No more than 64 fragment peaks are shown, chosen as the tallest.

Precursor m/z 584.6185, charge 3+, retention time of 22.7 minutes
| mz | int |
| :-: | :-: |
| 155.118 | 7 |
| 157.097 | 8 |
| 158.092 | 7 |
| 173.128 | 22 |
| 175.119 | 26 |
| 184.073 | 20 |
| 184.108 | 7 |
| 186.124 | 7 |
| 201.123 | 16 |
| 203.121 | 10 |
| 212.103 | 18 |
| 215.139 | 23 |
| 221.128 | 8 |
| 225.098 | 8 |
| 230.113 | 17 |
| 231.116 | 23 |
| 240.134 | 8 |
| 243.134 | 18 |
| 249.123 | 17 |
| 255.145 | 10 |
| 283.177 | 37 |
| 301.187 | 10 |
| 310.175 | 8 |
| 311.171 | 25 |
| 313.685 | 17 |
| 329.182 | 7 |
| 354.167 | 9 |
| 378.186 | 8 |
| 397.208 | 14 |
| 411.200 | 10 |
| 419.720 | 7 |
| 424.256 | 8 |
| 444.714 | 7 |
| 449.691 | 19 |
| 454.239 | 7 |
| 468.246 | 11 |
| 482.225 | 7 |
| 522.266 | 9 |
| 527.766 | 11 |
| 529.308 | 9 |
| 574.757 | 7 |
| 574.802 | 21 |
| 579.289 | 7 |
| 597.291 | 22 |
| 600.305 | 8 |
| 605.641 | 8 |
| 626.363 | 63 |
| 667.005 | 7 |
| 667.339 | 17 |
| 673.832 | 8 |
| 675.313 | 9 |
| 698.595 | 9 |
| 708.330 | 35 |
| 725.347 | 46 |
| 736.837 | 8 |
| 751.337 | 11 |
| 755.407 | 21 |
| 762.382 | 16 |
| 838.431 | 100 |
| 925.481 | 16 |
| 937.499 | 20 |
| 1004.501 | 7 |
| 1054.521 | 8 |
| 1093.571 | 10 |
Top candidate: SHSVPENM[+15.9949]VEPPLSGR
Confidence in the match: 0.99
Not ruled out: none close
Modifications: oxidation on M8 | Calculated mass: 1750.8308 Da | Explained intensity: 23% | Bond coverage: 8 of 15 | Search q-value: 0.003 | Protein: Pleckstrin homology domain-containing family G member 3 (PLEKHG3, A1L390) | Neutral mass: 1750.834 Da | Stretches of unproven order: S1-H2, S3-V4, P5-N7, P12-G15
Ion assignments:
- 158.092: y1-NH3
- 175.119: y1
- 225.098: b2
- 313.685: y6^2
- 411.200: b4
- 449.691: b8^2
- 529.308: y5
- 626.363: y6
- 708.330: b13-H2O^2
- 751.337: b7
- 755.407: y7

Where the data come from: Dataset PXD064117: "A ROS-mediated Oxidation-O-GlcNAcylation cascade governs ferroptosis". Sample species: Homo sapiens. Sample conditions: material: gel band of OGT protein; extract: SDS-PAGE in-gel trypsin digest. Digestion: trypsin. Acquired on Orbitrap Fusion Lumos with HCD.